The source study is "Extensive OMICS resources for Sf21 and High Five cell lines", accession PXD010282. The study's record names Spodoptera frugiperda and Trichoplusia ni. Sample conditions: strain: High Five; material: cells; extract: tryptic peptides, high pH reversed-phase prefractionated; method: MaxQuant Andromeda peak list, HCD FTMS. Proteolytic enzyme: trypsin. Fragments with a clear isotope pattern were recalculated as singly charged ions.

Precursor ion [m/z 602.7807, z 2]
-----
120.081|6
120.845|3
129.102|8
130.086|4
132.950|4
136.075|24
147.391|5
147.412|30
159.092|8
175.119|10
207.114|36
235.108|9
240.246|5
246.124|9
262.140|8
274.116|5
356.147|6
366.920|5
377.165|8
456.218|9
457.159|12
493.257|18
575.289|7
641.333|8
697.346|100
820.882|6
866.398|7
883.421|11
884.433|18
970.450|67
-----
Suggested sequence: AYSWGFGGFGR, 0.99
PTMs: none
Calculated monoisotopic mass: 1203.5461 Da
Precursor error: +0.6 ppm
Intensity explained: 65%
Bond coverage: 5 of 10
Precursor neutral mass: 1203.547 Da
Residues the ladder does not order: A1-Y2, G5-F6, G7-G10
Fragment matches: y(1) = 175.12; y(5) = 493.26; y(7) = 697.35; y(8) = 883.42; y(9) = 970.45; b(2) = 235.11; y(8)-NH3 = 866.40; a(2) = 207.11; immonium F = 120.08; immonium Y = 136.08; immonium W = 159.09